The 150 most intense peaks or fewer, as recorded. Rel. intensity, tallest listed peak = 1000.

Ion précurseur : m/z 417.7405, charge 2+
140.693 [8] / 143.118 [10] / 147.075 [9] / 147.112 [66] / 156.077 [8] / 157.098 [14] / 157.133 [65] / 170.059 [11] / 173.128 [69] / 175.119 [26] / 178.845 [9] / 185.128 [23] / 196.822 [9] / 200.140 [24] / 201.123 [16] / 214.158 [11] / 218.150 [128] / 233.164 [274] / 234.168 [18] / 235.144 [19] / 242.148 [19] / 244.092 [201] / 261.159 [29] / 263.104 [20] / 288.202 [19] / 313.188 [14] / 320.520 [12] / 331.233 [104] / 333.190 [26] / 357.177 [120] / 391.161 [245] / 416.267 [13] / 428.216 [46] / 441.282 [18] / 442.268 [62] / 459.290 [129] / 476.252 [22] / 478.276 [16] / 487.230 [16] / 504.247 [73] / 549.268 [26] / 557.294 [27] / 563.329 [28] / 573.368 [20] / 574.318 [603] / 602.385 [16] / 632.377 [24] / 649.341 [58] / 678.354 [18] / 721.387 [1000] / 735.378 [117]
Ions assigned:
| m/z | ion |
|---|---|
| 147.11 | y1 |
| 218.15 | y2 |
| 331.23 | y3 |
| 459.29 | y4 |
| 574.32 | y5 |
| 721.39 | y6 |
| 261.16 | b2 |
| 504.25 | b4 |
| 200.14 | y2-H2O |
| 201.12 | y2-NH3 |
| 441.28 | y4-H2O |
| 442.27 | y4-NH3 |
| 557.29 | y5-NH3 |
| 233.16 | a2 |
| 476.25 | a4 |
| 157.13 | internal-LA-CO |
| 185.13 | internal-LA |
| 242.15 | internal-QL |
| 244.09 | internal-DQ |
| 263.10 | internal-FD |
| 313.19 | internal-QLA |
| 357.18 | internal-DQL |
| 391.16 | internal-FDQ |
| 428.22 | internal-DQLA |
| 234.17 | a2 iso1 |
Suggested sequence: IFDQLAK [confident, 99%]
Modifications: none | Molecular formula: C39H63N9O11 | Calculated mass: 833.4647 Da | Protein: DNA replication licensing factor MCM3 (MCM3, P25205) | Location: 295-301 | Organism: Homo sapiens | Neutral mass: 833.466 Da | Termini: one end was not made by the enzyme | Order not fixed by the main ion series: none

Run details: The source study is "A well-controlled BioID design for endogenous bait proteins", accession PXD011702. Species: Homo sapiens. Sample conditions: strain: HCT116; material: cells; treatment: doxorubicin and biotin; dose: doxorubicin 1 µM; biotin 50 µM; time: 24 h; medium: McCoy's 5A with dialyzed FBS; extract: streptavidin enrichment of biotinylated proteins. Peptides were produced with trypsin as the protease. Source instrument: Q Exactive. These are deconvoluted peaks, so an ion of higher charge, the precursor included, can appear at its 1+ m/z.